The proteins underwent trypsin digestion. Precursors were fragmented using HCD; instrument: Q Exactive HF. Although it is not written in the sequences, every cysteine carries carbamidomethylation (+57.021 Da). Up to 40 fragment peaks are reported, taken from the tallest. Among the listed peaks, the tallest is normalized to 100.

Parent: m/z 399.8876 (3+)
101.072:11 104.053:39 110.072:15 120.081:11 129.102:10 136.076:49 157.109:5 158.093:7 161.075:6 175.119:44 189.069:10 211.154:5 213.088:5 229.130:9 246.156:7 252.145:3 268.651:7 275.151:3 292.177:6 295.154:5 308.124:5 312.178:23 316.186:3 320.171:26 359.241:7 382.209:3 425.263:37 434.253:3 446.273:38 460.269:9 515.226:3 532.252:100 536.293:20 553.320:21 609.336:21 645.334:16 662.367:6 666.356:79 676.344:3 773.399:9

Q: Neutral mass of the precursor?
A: 1196.641 Da; that is (m/z − 1.00728) times 3.

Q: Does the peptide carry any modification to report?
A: Modifications to report: none.

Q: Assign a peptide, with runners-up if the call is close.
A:
* RYPDLQIHR (confidence 99%)

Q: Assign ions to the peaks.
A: imm Q 101.072; imm H 110.072; imm Y 136.076; y1-H2O 157.109; y1-NH3 158.093; y1 175.119; internal PD 213.088; y4-NH3++ 268.651; a2 292.177; y2-NH3 295.154; y2 312.178; b2 320.171; y3 425.263; b4-NH3 515.226; b4 532.252; y4-NH3 536.293; y4 553.320; b5 645.334; b6 773.399

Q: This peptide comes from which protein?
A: Ribonuclease R (rnr, Q185A2), residues 561 to 569.

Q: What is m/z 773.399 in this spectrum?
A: At m/z 773.399 the ion is b6, which denotes the first 6 residues (RYPDLQ), charge 1+.

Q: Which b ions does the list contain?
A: b2, b4, b5 and b6.